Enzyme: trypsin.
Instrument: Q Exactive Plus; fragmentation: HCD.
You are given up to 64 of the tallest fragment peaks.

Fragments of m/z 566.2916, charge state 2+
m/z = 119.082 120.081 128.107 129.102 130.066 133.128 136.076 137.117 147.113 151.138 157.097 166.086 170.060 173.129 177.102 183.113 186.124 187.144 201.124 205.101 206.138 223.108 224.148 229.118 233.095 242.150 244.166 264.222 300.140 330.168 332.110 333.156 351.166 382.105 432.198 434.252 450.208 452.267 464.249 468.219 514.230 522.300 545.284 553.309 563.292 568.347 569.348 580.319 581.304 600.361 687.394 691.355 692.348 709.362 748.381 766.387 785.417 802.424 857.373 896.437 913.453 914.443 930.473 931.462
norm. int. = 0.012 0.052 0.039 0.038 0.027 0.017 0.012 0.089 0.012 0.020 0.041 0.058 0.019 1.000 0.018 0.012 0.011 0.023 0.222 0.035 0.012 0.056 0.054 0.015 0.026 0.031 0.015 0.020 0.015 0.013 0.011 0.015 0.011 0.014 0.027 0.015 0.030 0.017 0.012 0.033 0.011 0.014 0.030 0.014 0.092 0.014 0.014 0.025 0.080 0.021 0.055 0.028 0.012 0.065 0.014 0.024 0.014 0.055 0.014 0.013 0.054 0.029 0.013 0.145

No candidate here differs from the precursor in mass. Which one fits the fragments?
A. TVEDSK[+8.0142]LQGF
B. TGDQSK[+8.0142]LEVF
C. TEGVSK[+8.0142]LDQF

TVEDSK[+8.0142]LQGF, labeled A. The counts of b and y ions that match are 10 for A, 1 for B and 1 for C.

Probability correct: 99%
Fragment matches: a2 = 173.129, b2 = 201.124, y8 = 931.462, y1 = 166.086, y2 = 223.108, y6 = 687.394, y7 = 802.424, int. SK[+8.0142] = 224.148, y8-H2O = 913.453, immonium F = 120.081, int. EDSK[+8.0142] = 468.219, int. LQ = 242.150, y8-NH3 = 914.443, y5 = 600.361, int. VE = 229.118, y3-H2O = 333.156, b3 = 330.168, b2-H2O = 183.113, int. SK[+8.0142]-H2O = 206.138, y4 = 464.249, y3 = 351.166, int. EDS = 332.110